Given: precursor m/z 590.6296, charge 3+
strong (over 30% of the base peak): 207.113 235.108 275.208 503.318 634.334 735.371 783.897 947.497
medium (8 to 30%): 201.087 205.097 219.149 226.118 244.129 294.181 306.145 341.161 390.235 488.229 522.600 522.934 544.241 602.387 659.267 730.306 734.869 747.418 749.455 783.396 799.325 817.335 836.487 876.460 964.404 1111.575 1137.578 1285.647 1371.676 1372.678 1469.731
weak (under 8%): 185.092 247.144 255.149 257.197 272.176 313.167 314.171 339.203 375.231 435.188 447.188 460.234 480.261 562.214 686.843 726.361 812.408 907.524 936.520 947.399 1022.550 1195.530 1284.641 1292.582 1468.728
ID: FGPPSFDDASFVLDKK (99%)
PTMs: none
Chemical formula: C83H120N18O25
Monoisotopic mass: 1768.8672 Da
Precursor error: -0.1 ppm
Intensity explained: 34%
Source protein: DUF2141 domain-containing protein (CT1335, Q8KCS8)
Location: 139-154
Precursor neutral mass: 1768.867 Da
Order taken from the database: F1-G2
Peak identities:
* 275.208 = y2
* 503.318 = y4
* 602.387 = y5
* 659.267 = internal-PPSFDD
* 734.869 = y13²⁺
* 390.235 = y3
* 749.455 = y6
* 836.487 = y7
* 205.097 = b2
* 544.241 = internal-PPSFD
* 783.396 = y14²⁺
* 1372.678 = y12 isotope
* 1137.578 = y10
* 1285.647 = y11 isotope
* 522.600 = y14³⁺
* 1371.676 = y12
* 562.214 = internal-PSFDD
* 1022.550 = y9
* 907.524 = y8
* 447.188 = internal-PSFD
* 1468.728 = y13
* 726.361 = y13-NH3²⁺
* 1284.641 = y11
* 257.197 = y2-H2O
* 375.231 = y6²⁺
Probable second peptide in the scan: AYAELPGWFK, 2+, precursor 591.30. Ions: b2 235.108, y2 294.181, b3 306.145, b4 435.188, y3 480.261, y5 634.334, y6 747.418, y7 876.460, y8 947.497

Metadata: Sample origin: Chlorobaculum tepidum TLS. Sample conditions: material: whole cell lysate; time: 20 hours post incubation. Enzymatic digestion was performed using trypsin. Fragment ions were generated by HCD.